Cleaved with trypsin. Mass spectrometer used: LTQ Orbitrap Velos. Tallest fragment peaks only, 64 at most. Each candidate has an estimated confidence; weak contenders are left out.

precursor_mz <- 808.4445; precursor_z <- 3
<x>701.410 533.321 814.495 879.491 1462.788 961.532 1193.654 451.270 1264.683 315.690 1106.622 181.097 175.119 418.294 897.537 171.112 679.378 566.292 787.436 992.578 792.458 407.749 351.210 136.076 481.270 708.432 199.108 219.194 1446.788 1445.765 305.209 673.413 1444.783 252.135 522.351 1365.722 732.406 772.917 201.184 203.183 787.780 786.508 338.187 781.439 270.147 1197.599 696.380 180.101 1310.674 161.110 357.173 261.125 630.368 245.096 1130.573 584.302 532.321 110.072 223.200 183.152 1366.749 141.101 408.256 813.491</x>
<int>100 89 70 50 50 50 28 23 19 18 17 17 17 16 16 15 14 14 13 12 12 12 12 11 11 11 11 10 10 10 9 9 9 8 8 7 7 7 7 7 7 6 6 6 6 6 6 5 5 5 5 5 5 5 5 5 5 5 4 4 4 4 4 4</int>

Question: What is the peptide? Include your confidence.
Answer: [iTRAQ8plex]-LDPALM[Oxidation]PTASNLSLIDLYR
How sure: 99%
Not ruled out: nothing close

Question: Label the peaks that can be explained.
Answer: 136.076 is Y immonium | 171.112 is int(PT-CO) | 175.119 is y1 | 181.097 is int(PT-H2O) | 199.108 is int(PT) | 245.096 is int(M[Oxidation]P) | 261.125 is int(LM[Oxidation]) | 338.187 is y2 | 357.173 is int(PTAS) | 418.294 is b1 | 451.270 is y3 | 533.321 is b2 | 566.292 is y4 | 584.302 is int(PTASNL) | 630.368 is b3 | 673.413 is a4 | 679.378 is y5 | 701.410 is b4 | 792.458 is y6 | 814.495 is b5 | 879.491 is y7 | 897.537 is b6-CH4SO | 961.532 is b6 | 992.578 is y8 | 1106.622 is y9 | 1193.654 is y10 | 1264.683 is y11 | 1365.722 is y12 | 1444.783 is y13-H2O | 1445.765 is y13-NH3 | 1462.788 is y13

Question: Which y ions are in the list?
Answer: y1, y2, y3, y4, y5, y6, y7, y8, y9, y10, y11, y12 and y13.